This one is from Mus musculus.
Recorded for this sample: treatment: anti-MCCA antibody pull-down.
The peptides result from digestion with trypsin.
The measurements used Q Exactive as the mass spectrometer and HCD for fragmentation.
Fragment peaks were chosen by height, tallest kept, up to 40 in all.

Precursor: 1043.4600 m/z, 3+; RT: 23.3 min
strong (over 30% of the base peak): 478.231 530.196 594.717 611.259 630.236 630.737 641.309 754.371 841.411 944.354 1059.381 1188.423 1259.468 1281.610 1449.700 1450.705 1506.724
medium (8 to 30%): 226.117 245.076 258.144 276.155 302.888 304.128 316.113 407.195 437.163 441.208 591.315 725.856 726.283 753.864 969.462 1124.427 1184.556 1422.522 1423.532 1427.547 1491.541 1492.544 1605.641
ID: (+42.01)-NSMHVDM(+15.99)ADEAYSIGPAPSQQSYLAMEK
Reliability: 0.25
Other candidates: another sequence or form, probability 0.75
Neutral mass: 3127.358 Da
Peak assignments:
int GPA: 226.117
int DE: 245.076
y2-H2O: 258.144
y2: 276.155
int ADE: 316.113
y3: 407.195
b7(2+): 437.163
int PSQQ: 441.208
y4: 478.231
b9(2+): 530.196
y5: 591.315
b10(2+): 594.717
b5: 611.259
b11(2+): 630.236
b11(2+) isotope: 630.737
y11(2+): 641.309
b6: 726.283
y14(2+): 753.864
y6: 754.371
y7: 841.411
b8: 944.354
y8: 969.462
b9: 1059.381
b10-CH4SO: 1124.427
y10: 1184.556
b10: 1188.423
b11: 1259.468
y11: 1281.610
b12: 1422.522
b12 isotope: 1423.532
y13: 1449.700
y13 isotope: 1450.705
b13-H2O: 1491.541
b13-NH3: 1492.544
y14: 1506.724